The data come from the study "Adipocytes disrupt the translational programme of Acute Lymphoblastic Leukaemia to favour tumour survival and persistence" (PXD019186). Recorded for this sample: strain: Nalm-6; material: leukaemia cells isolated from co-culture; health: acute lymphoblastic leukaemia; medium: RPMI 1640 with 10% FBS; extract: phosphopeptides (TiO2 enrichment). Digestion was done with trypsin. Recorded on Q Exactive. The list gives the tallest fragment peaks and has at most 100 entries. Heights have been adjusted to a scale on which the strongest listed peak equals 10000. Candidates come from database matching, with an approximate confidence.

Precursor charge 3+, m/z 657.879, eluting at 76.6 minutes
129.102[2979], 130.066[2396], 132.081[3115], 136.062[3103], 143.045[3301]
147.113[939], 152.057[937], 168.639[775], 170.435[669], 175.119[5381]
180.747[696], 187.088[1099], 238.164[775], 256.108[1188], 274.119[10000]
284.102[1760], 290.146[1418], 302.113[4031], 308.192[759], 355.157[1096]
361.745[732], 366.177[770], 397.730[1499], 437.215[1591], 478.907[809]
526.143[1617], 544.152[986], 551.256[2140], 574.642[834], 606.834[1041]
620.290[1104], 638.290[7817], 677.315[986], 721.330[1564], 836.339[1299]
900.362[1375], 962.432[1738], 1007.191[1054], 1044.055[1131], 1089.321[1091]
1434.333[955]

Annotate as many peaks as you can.
175.12 y1; 274.12 a2; 284.10 b2-H2O; 290.15 y2; 302.11 b2; 437.22 y3; 551.26 y4; 638.29 y5; 721.33 y6-CH4SO; 1089.32 b9-H3PO4

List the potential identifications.
DWEDDS(ph)DEDM(ox)SNFDR
Reliability: confident, 99%